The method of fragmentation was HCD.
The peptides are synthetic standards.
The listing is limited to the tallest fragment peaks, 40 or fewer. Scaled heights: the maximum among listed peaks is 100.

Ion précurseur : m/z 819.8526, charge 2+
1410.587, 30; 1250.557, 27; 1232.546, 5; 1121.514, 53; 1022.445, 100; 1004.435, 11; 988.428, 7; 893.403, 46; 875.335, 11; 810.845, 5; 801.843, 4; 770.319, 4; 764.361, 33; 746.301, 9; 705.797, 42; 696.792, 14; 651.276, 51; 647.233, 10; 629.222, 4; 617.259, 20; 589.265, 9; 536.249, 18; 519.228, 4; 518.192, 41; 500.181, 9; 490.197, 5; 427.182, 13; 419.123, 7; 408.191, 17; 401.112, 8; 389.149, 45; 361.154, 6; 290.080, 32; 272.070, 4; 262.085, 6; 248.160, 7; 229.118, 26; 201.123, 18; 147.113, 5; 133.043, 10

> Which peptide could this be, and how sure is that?
VEC[+57.0215]EVEEIDQC[+57.0215]TK
Assignment confidence: near certain

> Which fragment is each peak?
147.11 -> y1+, 248.16 -> y2+, 408.19 -> y3+, 536.25 -> y4+, 651.28 -> y5+, 764.36 -> y6+, 893.40 -> y7+, 1022.45 -> y8+, 1121.51 -> y9+, 1250.56 -> y10+, 1410.59 -> y11+, 705.80 -> y11++, 770.32 -> y12++, 229.12 -> b2+, 389.15 -> b3+, 518.19 -> b4+, 617.26 -> b5+, 746.30 -> b6+, 988.43 -> b8+, 519.23 -> y4-NH3+, 1004.44 -> y8-H2O+, 1232.55 -> y10-H2O+, 696.79 -> y11-H2O++, 500.18 -> b4-H2O+, 201.12 -> a2+, 361.15 -> a3+, 490.20 -> a4+, 589.27 -> a5+, 810.85 -> precursor-H2O++, 262.09 -> int. C[+57.0215]T, 272.07 -> int. EC[+57.0215]-H2O, 290.08 -> int. EC[+57.0215], 401.11 -> int. EC[+57.0215]E-H2O, 419.12 -> int. EC[+57.0215]E, 133.04 -> immonium C(cam)

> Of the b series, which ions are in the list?
b2, b3, b4, b5, b6 and b8.

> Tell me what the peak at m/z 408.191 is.
That peak, m/z 408.191, is y3+: the last 3 residues (CTK), charge 1+.

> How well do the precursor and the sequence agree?
Against the calculated m/z of 819.8529, the error is -0.4 ppm.